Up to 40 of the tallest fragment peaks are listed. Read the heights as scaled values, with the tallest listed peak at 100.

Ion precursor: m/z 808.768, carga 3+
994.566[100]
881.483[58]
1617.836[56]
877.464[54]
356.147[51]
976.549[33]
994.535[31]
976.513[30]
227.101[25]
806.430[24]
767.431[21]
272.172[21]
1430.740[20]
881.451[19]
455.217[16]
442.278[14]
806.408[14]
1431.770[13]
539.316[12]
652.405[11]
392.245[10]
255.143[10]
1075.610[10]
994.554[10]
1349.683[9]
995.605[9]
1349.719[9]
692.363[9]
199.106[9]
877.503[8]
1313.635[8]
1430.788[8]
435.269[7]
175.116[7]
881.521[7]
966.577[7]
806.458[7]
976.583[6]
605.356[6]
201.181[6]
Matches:
  [+304.2054]-SFIDNLPEEVVANSYGLPR, 99%
Modified residues: an iTRAQ 8-plex tag on the N-terminus; Elemental formula: C102[13C]7H170N27[15N]O34; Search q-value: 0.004; Termini: one end was not made by the enzyme; Residues whose order the peaks leave open: P7-E9, S14-Y15, G16-L17
Peak annotations: 175.116 = y1, 199.106 = int PE-CO, 227.101 = int PE, 255.143 = y2-NH3, 272.172 = y2, 356.147 = int PEE, 392.245 = b1, 442.278 = y4, 455.217 = int PEEV, 539.316 = b2, 652.405 = b3, 692.363 = y6, 767.431 = b4, 806.408 = y7, 877.464 = y8, 881.451 = b5, 976.513 = y9, 976.549 = b6-H2O, 994.554 = b6, 1075.610 = y10, 1349.683 = b9, 1430.740 = y13

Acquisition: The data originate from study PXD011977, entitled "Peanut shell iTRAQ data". The biological source of the sample is Arachis hypogaea. The sample: run type: fraction series; material: shell; extract: high-pH reversed-phase peptide fraction; itraq channels: mixed treatment conditions. Proteins were subjected to digestion with trypsin. What were the spectra measured on? TripleTOF 5600.